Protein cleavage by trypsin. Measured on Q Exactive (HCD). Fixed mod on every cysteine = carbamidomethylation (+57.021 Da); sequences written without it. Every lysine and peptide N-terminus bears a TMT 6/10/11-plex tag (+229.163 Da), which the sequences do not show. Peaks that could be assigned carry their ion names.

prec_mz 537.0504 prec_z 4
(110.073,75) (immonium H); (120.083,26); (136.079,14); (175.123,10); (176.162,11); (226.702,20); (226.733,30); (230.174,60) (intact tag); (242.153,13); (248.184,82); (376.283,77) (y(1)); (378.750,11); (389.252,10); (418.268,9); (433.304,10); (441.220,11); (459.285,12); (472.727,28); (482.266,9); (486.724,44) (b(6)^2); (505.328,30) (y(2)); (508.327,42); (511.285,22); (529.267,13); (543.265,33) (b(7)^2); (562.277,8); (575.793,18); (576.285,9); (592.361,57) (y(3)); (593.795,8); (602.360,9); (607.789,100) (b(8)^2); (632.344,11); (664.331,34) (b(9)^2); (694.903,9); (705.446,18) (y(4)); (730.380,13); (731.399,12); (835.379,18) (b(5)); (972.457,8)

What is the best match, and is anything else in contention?
M[+15.9949]SNPCHIELILSEK - very high, 99%

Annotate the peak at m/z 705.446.
m/z 705.446 is identified as y(4), representing the last 4 residues (LSEK), charge 1+.

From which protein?
Large ribosomal subunit protein uL22z (RPL17A, Q93VI3), residues 141 to 154 (other genes whose proteins hold it: 2).

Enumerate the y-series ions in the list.
y1, y2, y3 and y4.

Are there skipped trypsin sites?
No missed sites.